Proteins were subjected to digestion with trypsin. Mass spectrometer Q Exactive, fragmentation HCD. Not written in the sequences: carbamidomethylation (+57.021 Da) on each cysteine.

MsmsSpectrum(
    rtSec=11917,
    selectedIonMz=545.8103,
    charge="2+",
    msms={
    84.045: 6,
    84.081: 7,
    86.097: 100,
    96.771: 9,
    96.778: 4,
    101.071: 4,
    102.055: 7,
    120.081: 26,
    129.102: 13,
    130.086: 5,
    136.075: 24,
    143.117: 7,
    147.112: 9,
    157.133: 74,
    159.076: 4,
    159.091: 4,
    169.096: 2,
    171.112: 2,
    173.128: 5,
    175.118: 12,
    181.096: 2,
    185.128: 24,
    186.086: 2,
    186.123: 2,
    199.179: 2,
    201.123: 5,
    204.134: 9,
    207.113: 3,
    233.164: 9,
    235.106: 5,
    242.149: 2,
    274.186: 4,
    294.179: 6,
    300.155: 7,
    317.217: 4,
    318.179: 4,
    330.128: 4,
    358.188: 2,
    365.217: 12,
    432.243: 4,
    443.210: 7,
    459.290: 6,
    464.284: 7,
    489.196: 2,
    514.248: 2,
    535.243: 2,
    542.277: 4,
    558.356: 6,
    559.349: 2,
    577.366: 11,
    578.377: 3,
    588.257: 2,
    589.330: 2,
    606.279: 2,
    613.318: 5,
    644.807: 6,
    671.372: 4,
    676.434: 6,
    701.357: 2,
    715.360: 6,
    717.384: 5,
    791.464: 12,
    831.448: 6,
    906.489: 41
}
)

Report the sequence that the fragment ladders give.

For the precursor at m/z 545.8103 in charge state 2+, the neutral mass is 1089.606 Da.

Start at 19.018 (water plus a proton) and follow the y series from the C-terminus:
y1 147.112: +128.094 = K
y2 294.179: +147.067 = F
y3 365.217: +71.038 = A
y4 464.284: +99.067 = V
y5 577.366: +113.082 = L/I
y6 676.434: +99.068 = V
y7 791.464: +115.030 = D
y8 906.489: +115.025 = D
The gap from the last y ion to the whole peptide (MH+) is 184.12, which corresponds to maybe A + L/I; order not shown

b ions, from the N-terminus, starting at a proton (1.007):
b2 185.128: +184.121 = maybe A + L/I; order not shown
b3 300.155: +115.027 = D
b5 514.248: +214.093 = maybe D + V; order not shown

These steps get as far as [gap 184.121]DDVLVAFK, leaving the gaps open. L is written for L/I.

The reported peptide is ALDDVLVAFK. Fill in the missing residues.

AL weighs 184.121, for the gap of 184.121.
The whole peptide comes to 1089.607 Da, against 1089.606 measured.

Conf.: almost certain, 99%
Peaks accounted for: 84.081 [K-17 immonium] | 86.097 [L/I immonium] | 120.081 [F immonium] | 129.102 [y_1-18] | 130.086 [y_1-17] | 143.117 [int. VA-28] | 147.112 [y_1] | 157.133 [a_2] | 171.112 [int. VA] | 185.128 [b_2] | 294.179 [y_2] | 300.155 [b_3] | 318.179 [int. VAF] | 330.128 [int. DDV] | 365.217 [y_3] | 443.210 [int. LDDV] | 464.284 [y_4] | 514.248 [b_5] | 577.366 [y_5] | 676.434 [y_6] | 791.464 [y_7] | 906.489 [y_8]